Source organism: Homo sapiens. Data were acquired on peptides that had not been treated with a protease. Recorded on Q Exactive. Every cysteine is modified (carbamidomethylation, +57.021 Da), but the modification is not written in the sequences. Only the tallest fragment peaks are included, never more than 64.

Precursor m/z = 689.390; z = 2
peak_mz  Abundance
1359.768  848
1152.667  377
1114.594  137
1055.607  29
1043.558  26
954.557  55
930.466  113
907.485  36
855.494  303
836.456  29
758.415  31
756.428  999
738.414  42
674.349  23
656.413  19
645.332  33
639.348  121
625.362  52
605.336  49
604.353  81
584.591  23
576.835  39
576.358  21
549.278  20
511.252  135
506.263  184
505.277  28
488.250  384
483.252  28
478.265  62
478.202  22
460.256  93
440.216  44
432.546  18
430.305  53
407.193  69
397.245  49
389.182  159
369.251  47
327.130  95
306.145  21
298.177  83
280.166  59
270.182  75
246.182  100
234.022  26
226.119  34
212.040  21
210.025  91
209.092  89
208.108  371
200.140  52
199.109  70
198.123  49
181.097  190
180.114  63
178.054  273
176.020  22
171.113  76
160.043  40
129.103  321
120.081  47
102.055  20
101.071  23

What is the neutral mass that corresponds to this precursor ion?
1376.765 Da, i.e. (m/z − 1.00728) × 2.

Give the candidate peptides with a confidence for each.
QPPTVVPGGDLAKV (0.99)

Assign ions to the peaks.
101.071: a1+
171.113: internal PT-CO
181.097: internal PT-H2O
198.123: a2+
199.109: internal PT
200.140: internal AK
208.108: b2-H2O+
209.092: b2-NH3+
226.119: b2+
246.182: y2+
280.166: internal PTV-H2O
298.177: internal PTV
306.145: b3-NH3+
327.130: internal PGGD
397.245: internal PTVV
407.193: b4-NH3+
430.305: y4+
440.216: internal PGGDL
505.277: b5-H2O+
506.263: b5-NH3+
511.252: internal PGGDLA
576.835: y12++
604.353: b6-H2O+
605.336: b6-NH3+
625.362: y13++
738.414: y8-H2O+
756.428: y8+
758.415: b8-H2O+
855.494: y9+
930.466: b10-H2O+
954.557: y10+
1043.558: b11-H2O+
1055.607: y11+
1114.594: b12-H2O+
1152.667: y12+

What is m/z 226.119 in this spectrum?
The annotation at m/z 226.119 is b2+, which stands for the first 2 residues (QP), charge 1+.

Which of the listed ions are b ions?
b2.

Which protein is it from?
Tubulin alpha-1A chain (TUBA1A, Q71U36), residues 358 to 371; it is shared, with other genes numbering 6.